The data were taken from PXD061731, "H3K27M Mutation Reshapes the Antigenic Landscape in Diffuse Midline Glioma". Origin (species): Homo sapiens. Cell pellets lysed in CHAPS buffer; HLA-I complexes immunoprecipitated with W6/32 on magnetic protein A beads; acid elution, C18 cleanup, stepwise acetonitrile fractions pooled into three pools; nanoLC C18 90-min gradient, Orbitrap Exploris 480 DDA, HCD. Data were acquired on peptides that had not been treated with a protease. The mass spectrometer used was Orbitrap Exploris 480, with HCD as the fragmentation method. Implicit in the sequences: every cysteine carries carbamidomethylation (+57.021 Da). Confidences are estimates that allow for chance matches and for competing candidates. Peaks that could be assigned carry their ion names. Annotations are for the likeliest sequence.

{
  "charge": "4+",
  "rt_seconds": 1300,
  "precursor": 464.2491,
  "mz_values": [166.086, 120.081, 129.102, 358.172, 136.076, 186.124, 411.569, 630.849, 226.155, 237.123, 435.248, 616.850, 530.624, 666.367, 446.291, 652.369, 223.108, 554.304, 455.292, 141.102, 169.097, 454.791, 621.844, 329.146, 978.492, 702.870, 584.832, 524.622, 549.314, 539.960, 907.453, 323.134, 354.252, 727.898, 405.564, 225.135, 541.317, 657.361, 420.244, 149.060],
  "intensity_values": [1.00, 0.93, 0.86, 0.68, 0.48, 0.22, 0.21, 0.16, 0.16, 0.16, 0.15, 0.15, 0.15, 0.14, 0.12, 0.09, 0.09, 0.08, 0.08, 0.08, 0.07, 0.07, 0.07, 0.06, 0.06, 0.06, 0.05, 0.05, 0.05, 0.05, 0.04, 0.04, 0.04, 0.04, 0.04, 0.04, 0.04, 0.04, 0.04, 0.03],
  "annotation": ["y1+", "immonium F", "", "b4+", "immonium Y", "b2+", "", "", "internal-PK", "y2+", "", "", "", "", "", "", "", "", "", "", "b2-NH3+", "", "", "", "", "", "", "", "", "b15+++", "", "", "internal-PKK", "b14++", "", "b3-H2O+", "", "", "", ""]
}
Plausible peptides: {"GKGDPKKPRGKMSSYAF": 0.90}
Modified residues: none
Elemental formula: C82H132N24O23S
Precursor error: +3.0 ppm
Explained intensity: 56%
Bond coverage: 5 of 16
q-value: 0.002
Neutral mass: 1852.967 Da